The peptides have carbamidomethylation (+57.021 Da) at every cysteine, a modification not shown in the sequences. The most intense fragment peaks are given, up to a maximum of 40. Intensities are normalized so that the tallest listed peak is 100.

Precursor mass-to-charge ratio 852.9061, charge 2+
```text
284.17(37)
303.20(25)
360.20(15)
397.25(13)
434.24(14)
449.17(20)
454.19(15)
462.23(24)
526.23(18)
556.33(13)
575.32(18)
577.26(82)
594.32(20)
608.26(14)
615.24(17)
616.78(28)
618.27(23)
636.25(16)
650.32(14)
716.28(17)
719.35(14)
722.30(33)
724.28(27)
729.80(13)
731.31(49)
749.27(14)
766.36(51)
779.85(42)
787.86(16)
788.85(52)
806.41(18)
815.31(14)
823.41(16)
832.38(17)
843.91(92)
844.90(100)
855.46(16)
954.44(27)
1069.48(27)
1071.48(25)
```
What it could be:
1. KEGFN[+0.9840]SEEASEVIHK (low)
Matched peaks: {"p-H2O^2+": 843.91, "b5": 577.26, "y14^2+": 788.85, "b14^2+": 779.85, "y2": 284.17, "b4": 462.23, "int(EGFN[+0.9840])": 449.17, "y3": 397.25}

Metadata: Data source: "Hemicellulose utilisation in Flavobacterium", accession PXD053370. The sample comes from Flavobacterium sp. F52. Sample conditions: strain: DSM2064 (UW101); material: whole cells; medium: minimal A medium with glucose. The sample was digested using trypsin. Analysis was carried out on Orbitrap Fusion.